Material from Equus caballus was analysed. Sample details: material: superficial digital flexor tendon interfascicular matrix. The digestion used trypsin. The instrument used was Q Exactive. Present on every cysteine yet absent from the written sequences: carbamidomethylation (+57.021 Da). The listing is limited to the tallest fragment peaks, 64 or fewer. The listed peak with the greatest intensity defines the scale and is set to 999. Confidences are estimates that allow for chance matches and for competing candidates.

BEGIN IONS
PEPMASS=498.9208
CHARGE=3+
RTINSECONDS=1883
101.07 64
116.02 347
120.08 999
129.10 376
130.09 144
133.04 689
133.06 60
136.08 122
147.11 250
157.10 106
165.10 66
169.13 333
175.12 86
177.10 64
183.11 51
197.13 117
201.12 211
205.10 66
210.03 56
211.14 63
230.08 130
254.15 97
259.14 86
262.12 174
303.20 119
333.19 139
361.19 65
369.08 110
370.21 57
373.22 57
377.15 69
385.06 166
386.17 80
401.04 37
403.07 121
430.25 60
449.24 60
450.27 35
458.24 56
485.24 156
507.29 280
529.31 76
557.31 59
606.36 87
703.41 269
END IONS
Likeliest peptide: VGVNDFCPVGFGVK (0.99)
Modifications: only the fixed ones
Molecular formula: C68H103N17O19S
Calculated mass: 1493.7337 Da
Matched intensity: 71%
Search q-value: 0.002
From protein: Biglycan (BGN, O46403)
Position in protein: 319-332
Taxon: Equus caballus
Precursor neutral mass: 1493.741 Da
Interpreted peaks:
mz,ion
120.08,Imm-F
129.10,a2
130.09,y1-NH3
133.04,Imm-C(cam)
147.11,y1
157.10,b2
169.13,internal PV-CO
177.10,internal GF-CO
197.13,internal PV
205.10,internal GF
230.08,internal ND
254.15,y5++
262.12,internal GFG
303.20,y3
361.19,internal VGFG
370.21,b4
377.15,internal NDF
386.17,internal GVND
450.27,y4
458.24,internal PVGFG
485.24,b5
507.29,y5
557.31,internal PVGFGV
606.36,y6
703.41,y7